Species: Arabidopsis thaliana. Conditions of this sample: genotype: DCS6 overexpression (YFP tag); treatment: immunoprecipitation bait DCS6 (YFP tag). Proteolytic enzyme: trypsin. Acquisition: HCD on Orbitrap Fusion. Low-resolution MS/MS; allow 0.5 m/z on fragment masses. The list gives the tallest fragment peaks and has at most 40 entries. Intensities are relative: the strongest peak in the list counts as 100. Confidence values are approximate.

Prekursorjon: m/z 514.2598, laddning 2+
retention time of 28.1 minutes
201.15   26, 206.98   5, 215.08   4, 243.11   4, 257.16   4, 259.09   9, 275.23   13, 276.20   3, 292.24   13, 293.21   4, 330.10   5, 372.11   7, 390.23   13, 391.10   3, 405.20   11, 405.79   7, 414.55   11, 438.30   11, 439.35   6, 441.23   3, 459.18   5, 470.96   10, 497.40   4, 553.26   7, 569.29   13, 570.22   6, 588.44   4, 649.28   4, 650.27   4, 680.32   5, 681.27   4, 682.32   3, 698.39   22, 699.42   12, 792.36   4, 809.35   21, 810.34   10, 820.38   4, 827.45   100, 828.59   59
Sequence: SIEEMYKK (confidence 0.99)
Elemental formula: C45H74N10O15S
Theoretical neutral mass: 1026.5056 Da
Mass error: -0.5 ppm
Cleavages seen: 6 of 7
Cleavage: one end was not made by the enzyme
Fragment annotation:
| m/z | ion |
|---|---|
| 275.23 | y2 |
| 438.30 | y3 |
| 569.29 | y4 |
| 698.39 | y5 |
| 827.45 | y6 |
| 414.55 | y6++ |
| 470.96 | y7++ |
| 201.15 | b2 |
| 330.10 | b3 |
| 459.18 | b4 |
| 257.16 | y2-H2O |
| 680.32 | y5-H2O |
| 809.35 | y6-H2O |
| 405.20 | y6-H2O++ |
| 441.23 | b4-H2O |
| 570.22 | y4 isotope |
| 699.42 | y5 isotope |
| 810.34 | y6-H2O isotope |
| 828.59 | y6 isotope |